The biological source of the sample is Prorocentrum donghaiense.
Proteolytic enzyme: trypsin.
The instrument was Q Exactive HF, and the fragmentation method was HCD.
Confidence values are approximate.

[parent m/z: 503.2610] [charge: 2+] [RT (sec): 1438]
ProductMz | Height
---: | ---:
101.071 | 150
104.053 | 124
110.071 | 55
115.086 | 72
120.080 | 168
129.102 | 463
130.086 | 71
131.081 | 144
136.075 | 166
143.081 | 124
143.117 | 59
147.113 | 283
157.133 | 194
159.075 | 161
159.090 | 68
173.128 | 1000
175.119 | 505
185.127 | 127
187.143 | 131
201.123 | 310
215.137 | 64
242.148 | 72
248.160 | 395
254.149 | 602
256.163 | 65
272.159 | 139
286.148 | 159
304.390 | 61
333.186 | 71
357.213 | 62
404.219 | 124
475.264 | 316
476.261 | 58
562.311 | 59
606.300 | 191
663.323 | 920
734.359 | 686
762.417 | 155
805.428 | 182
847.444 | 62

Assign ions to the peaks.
{"175.119": "y(1)", "333.186": "y(3)", "404.219": "y(4)", "475.264": "y(5)", "606.300": "y(6)", "663.323": "y(7)", "734.359": "y(8)", "847.444": "y(9)", "159.075": "b(2)", "272.159": "b(3)", "254.149": "b(3)-H2O", "131.081": "a(2)", "115.086": "internal AA-CO", "143.081": "internal AA", "157.133": "internal LA-CO", "173.128": "internal SL-CO", "185.127": "internal LA", "201.123": "internal SL", "242.148": "internal LAG", "104.053": "immonium M"}

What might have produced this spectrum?
ASLAGMAAASR
Posterior probability: 0.99

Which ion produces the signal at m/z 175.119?
The annotation at m/z 175.119 is y(1), which stands for the last residue (R), charge 1+.

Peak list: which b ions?
b2 and b3.